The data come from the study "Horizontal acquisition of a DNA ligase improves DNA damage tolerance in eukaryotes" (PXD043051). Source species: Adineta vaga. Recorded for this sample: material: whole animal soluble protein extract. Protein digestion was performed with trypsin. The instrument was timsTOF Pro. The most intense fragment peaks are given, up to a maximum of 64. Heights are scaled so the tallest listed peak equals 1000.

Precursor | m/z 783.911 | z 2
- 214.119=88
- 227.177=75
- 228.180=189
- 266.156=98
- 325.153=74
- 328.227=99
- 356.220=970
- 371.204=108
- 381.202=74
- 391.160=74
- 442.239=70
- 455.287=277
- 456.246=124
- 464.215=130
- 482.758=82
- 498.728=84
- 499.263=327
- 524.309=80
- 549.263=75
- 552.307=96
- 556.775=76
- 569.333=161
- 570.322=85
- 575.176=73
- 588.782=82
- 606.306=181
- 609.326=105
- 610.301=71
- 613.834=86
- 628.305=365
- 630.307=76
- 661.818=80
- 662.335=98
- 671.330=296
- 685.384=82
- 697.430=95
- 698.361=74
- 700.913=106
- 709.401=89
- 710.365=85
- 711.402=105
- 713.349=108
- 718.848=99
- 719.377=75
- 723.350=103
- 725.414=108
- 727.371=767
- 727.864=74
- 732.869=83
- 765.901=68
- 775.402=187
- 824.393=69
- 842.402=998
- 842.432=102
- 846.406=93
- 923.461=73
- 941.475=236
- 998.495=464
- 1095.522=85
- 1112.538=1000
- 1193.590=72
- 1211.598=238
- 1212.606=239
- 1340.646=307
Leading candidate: ILEVNGVDVEGASHK
Match probability: 0.99
Modifications: none; Molecular formula: C67H111N19O24; Backbone bonds with an ion: 11 of 14; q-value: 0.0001; Measured neutral mass: 1565.807 Da
Fragment assignments: 214.119 = int(VN), 227.177 = b2, 328.227 = a3, 356.220 = b3, 371.204 = y3, 442.239 = y4, 455.287 = b4, 456.246 = int(LEVN), 499.263 = y5, 552.307 = b5-NH3, 556.775 = y11^2, 569.333 = b5, 606.306 = y12^2, 609.326 = b6-NH3, 610.301 = y6-H2O, 628.305 = y6, 661.818 = y13-H2O^2, 697.430 = a7, 718.848 = y14-NH3^2, 725.414 = b7, 727.371 = y7, 775.402 = precursor-NH3^2, 824.393 = y8-H2O, 842.402 = y8, 923.461 = y9-H2O, 941.475 = y9, 998.495 = y10, 1095.522 = y11-NH3, 1112.538 = y11, 1193.590 = y12-H2O, 1211.598 = y12, 1212.606 = y12 13C, 1340.646 = y13